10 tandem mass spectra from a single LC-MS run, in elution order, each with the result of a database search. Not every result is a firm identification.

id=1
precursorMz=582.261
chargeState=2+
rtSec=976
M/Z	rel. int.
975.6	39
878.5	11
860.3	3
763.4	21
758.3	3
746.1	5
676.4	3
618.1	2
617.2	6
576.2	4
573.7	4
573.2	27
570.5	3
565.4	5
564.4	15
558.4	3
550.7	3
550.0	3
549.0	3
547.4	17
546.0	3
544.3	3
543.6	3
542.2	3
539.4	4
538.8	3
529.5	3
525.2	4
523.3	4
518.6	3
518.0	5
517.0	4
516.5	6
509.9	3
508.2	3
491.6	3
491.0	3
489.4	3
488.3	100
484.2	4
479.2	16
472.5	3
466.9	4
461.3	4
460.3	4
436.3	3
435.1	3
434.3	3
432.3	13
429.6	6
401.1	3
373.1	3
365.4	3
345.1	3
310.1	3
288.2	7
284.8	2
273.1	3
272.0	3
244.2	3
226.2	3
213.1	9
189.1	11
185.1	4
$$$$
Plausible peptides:
  STPDSEN[Deamidated]GSIR (95%)
Bonds covered: 7 of 10
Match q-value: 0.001
Marked peaks:
y2 288.2
y4 432.3
y5 547.4
y6 676.4
y7 763.4
y8 878.5
y9 975.6
b2 189.1
b5 488.3
b6 617.2
y9-H2O 2+ 479.2
parent-H2O 2+ 573.2
b5 iso1 489.4
b6 iso1 618.1

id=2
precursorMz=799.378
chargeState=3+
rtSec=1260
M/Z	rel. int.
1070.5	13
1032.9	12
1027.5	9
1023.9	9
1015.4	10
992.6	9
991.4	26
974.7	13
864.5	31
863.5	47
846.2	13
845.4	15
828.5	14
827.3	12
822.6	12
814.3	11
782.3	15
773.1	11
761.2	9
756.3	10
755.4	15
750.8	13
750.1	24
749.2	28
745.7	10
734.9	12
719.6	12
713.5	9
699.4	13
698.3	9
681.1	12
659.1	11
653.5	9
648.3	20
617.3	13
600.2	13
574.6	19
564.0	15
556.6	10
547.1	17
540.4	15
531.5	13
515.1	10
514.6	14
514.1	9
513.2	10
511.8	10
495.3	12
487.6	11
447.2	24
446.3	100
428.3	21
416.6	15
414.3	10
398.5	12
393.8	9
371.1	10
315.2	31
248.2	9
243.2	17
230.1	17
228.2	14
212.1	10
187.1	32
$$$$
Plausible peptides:
  SVQTNSVQN[Deamidated]QGSSSQNTTTPTTK (30%)
  SVQTNSVQNQGSSSQN[Deamidated]TTTPTTK (25%)
  SVQTN[Deamidated]SVQNQGSSSQNTTTPTTK (15%)
  SVQTNSVQ[Deamidated]NQGSSSQNTTTPTTK (15%)
  other (15%)
Marked peaks for the first candidate:
y2 248.2
y4 446.3
y5 547.1
y6 648.3
y7 749.2
y8 863.5
y14 2+ 719.6
b2 187.1
b3 315.2
b6 617.3
y2-H2O 230.1
y8-H2O 845.4
b5-NH3 513.2
b6-NH3 600.2
b7-H2O 698.3
b10-NH3 1070.5
y9 or y19 2+ 991.4
y4 iso1 447.2
y8 iso1 864.5

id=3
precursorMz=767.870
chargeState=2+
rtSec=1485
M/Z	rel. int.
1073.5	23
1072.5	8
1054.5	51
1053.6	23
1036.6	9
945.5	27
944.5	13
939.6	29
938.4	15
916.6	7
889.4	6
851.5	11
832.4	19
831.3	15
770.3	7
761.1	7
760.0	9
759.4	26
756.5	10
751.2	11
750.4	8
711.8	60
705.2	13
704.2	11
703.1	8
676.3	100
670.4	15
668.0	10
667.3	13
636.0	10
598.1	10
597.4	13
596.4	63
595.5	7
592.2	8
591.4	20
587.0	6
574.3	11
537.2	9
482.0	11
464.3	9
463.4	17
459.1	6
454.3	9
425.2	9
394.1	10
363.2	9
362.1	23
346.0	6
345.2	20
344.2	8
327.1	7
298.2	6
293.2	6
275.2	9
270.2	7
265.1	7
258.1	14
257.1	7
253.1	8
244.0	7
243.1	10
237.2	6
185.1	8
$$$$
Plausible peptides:
  IAC[Carbamidomethyl]HDSFIQTSQK (99%)
Bonds covered: 11 of 12
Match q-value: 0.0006
Marked peaks:
y2 275.2
y3 362.1
y4 463.4
y5 591.4
y6 704.2
y7 851.5
y8 938.4
y9 1053.6
y11 2+ 676.3
y12 2+ 711.8
b2 185.1
b3 345.2
b4 482.0
b7 831.3
b8 944.5
b9 1072.5
y2-H2O 257.1
y2-NH3 258.1
y5-NH3 574.3
y10-H2O 2+ 587.0
b3-H2O 327.1
b9-H2O 1054.5
a4 454.3

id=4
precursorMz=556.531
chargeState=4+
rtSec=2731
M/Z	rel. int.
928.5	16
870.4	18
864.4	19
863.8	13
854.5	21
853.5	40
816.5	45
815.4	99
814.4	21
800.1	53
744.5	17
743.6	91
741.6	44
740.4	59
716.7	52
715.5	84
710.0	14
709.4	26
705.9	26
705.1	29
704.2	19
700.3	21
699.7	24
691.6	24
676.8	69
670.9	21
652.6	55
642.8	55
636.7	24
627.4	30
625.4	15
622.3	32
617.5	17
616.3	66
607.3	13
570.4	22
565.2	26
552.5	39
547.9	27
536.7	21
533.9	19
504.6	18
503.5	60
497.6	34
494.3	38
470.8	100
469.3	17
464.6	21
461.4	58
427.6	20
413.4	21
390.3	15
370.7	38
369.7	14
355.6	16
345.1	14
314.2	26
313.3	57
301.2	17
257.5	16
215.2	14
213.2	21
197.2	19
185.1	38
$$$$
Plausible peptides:
  PVYHQLSDC[Carbamidomethyl]GDHVVIINTR (99%)
Bonds covered: 13 of 18
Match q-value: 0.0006
Marked peaks:
y3 390.3
y4 503.5
y5 616.3
y6 715.5
y7 814.4
y11 2+ 642.8
y12 2+ 700.3
y13 2+ 743.6
y14 2+ 800.1
y15 2+ 864.4
y16 3+ 622.3
y17 3+ 676.8
b2 197.2
b5 625.4
b5 2+ 313.3
b7 2+ 413.4
b11 2+ 636.7
b5-H2O 607.3
b8 2+ or b12 3+ 470.8
y9 2+ or y14 3+ 533.9
parent-H2O 4+ 552.5
y4 iso1 504.6
y5 iso1 617.5

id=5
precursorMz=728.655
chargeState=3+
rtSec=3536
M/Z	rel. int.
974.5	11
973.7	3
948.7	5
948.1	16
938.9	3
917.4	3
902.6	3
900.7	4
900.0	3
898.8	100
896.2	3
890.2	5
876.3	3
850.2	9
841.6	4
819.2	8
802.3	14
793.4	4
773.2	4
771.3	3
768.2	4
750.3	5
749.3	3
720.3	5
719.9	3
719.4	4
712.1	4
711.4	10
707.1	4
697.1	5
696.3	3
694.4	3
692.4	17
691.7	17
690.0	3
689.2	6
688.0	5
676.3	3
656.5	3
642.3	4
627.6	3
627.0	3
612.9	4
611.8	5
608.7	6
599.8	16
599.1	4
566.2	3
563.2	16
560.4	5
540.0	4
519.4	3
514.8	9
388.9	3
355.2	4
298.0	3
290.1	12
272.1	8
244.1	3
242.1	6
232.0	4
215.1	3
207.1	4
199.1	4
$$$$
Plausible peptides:
  EC[Carbamidomethyl]VPNSN[Deamidated]ERYYGYTGAFR (90%)
  EC[Carbamidomethyl]VPN[Deamidated]SNERYYGYTGAFR (5%)
Bonds covered: 6 of 17
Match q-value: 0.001
Marked peaks for the first candidate:
y7 771.3
y11 2+ 691.7
y12 2+ 749.3
y14 2+ 850.2
y15 2+ 898.8
y16 2+ 948.1
b2 290.1
b7 802.3
y6-H2O 696.3
b2-H2O 272.1

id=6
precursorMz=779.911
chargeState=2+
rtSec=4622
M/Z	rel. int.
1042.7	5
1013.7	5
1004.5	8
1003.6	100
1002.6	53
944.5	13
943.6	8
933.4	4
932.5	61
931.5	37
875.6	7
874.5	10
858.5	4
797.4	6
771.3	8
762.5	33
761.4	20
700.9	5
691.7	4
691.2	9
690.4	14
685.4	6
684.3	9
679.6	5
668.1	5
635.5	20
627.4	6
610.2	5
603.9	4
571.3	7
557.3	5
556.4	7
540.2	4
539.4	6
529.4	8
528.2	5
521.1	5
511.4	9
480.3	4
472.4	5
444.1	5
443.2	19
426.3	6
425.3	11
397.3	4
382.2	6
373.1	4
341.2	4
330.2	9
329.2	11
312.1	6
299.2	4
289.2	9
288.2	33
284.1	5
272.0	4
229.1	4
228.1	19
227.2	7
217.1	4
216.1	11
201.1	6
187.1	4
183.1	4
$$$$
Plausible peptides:
  GTMPEVC[Carbamidomethyl]VLVVTPR at M+1 (65%)
  other (35%)
Marked peaks:
y3 373.1
y4 472.4
y5 571.3
y6 684.3
y8 943.6
y9 1042.7
b8 874.5
parent-NH3 2+ 771.3

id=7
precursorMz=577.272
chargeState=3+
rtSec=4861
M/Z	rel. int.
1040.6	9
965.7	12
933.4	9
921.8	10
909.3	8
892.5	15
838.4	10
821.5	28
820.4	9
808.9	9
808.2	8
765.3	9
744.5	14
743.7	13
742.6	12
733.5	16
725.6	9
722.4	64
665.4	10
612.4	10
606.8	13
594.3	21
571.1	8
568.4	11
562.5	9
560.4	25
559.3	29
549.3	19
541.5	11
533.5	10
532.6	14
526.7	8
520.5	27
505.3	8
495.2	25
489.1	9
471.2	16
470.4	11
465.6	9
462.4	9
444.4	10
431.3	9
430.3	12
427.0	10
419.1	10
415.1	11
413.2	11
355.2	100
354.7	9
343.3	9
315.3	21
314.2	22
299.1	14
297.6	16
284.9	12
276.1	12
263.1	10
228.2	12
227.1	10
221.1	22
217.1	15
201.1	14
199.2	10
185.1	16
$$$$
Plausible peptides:
  LAYFN[Deamidated]DIAVGAVC[Carbamidomethyl]C[Carbamidomethyl]R (90%)
Bonds covered: 7 of 14
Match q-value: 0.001
Marked peaks:
y3 495.2
y4 594.3
y5 665.4
y6 722.4
y8 892.5
y14 2+ 808.9
b2 185.1
b7 838.4
b7-H2O 820.4

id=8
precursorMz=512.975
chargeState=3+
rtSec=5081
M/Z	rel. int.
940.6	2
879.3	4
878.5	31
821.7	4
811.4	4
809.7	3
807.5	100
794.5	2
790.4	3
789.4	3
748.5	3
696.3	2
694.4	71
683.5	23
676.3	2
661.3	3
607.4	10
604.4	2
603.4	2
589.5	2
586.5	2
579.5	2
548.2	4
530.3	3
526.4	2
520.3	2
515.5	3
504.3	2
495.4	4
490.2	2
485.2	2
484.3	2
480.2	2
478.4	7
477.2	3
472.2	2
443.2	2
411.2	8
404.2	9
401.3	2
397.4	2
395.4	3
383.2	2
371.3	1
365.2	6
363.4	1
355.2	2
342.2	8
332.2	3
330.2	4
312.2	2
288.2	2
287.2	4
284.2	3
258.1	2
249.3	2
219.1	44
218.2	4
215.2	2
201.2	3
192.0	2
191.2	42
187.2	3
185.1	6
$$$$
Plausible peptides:
  ALVVTLEQPANLLR (90%)
Bonds covered: 8 of 13
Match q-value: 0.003
Marked peaks:
y3 401.3
y4 515.5
y5 586.5
y6 683.5
y7 811.4
y8 940.6
b2 185.1
b3 284.2

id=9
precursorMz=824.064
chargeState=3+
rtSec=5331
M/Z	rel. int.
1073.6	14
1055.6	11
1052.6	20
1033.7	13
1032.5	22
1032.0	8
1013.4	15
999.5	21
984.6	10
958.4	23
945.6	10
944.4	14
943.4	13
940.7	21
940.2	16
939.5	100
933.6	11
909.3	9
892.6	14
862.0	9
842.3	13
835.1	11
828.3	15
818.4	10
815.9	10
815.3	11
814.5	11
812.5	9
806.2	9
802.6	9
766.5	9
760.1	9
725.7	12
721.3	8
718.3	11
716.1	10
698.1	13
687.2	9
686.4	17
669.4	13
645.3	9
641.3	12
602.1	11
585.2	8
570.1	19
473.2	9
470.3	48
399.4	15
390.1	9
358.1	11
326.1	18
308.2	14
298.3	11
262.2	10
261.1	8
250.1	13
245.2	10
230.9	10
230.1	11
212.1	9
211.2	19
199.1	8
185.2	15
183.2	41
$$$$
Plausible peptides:
  ETIEDVEEMLNN[Deamidated]LPGVTSVHSR (60%)
  ETIEDVEEMLN[Deamidated]NLPGVTSVHSR (40%)
Marked peaks for the first candidate:
y2 262.2
y3 399.4
y5 585.2
y6 686.4
y8 842.3
y9 939.5
y9 2+ 470.3
y10 1052.6
y12 2+ 641.3
y13 2+ 698.1
y15 2+ 828.3
y16 2+ 892.6
y18 2+ 999.5
b4 473.2
b13 2+ 766.5
b17 2+ 943.4
y2-NH3 245.2
b3-H2O 326.1
b6-H2O or y6-NH3 669.4
parent-H2O 3+ 818.4

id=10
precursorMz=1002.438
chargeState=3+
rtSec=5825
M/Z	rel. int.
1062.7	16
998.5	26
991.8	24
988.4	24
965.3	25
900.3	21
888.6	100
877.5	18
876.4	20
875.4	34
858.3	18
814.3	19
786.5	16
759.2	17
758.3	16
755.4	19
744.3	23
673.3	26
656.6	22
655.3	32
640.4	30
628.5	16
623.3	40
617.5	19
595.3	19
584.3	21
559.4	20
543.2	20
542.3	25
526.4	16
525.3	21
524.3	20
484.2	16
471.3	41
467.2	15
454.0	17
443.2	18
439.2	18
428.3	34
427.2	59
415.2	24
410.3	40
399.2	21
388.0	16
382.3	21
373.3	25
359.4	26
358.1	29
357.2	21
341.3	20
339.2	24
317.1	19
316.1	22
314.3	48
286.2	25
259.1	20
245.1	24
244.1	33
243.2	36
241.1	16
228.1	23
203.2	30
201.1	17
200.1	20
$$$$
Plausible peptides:
  AGNALGGVDNEEEEELGDEAMMALDQNLA (90%)
Bonds covered: 11 of 28
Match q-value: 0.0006
Marked peaks:
y2 203.2
y6 673.3
y7 744.3
y8 875.4
b3 243.2
b4 314.3
b5 427.2
b6 484.2
b8 640.4
b9 755.4
b11 998.5
y9-H2O 988.4
b6-NH3 467.2
b7-NH3 524.3
b8-NH3 623.3
a4 286.2
a5 399.2
y8 iso1 876.4

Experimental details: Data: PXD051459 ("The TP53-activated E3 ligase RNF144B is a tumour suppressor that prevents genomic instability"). Source species: Mus musculus. Experimental condition: material: oncogene-expressing (E1A, HRas G12V) mouse embryonic fibroblasts; genotype: control shRNA (Renilla); medium: DMEM with 10% FBS. The digestion used trypsin. Instrument = Orbitrap Eclipse; fragmentation = HCD. Fragment tolerance: 0.5 m/z.